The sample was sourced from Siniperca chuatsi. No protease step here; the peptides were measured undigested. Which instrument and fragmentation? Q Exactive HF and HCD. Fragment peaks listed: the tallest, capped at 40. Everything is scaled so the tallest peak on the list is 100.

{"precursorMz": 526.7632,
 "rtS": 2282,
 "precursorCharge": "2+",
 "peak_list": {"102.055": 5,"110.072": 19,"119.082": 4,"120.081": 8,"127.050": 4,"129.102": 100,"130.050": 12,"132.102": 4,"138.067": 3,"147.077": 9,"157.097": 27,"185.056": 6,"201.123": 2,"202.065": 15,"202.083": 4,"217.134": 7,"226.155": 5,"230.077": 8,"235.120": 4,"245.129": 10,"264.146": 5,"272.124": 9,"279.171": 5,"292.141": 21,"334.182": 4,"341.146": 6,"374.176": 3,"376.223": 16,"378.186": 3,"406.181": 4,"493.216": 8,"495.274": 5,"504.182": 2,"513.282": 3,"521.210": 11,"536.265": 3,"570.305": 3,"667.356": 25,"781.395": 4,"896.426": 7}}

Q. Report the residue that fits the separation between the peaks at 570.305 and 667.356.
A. Difference 97.051, in line with proline (P) (residue mass 97.053).

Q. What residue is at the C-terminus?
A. L/I (leucine or isoleucine).

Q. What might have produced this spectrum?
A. GVDNPGHPFI
Chance of being right: 99%
Runners-up: none found

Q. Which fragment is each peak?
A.
110.072  H immonium
120.081  F immonium
129.102  a2
132.102  y1
157.097  b2
202.083  internal DN-CO
217.134  internal PF-CO
230.077  internal DN
235.120  internal HP
245.129  internal PF
272.124  b3
279.171  y2
292.141  internal PGH
334.182  y6++
376.223  y3
406.181  internal NPGH
495.274  y4-H2O
513.282  y4
536.265  internal PGHPF
570.305  y5
667.356  y6
781.395  y7
896.426  y8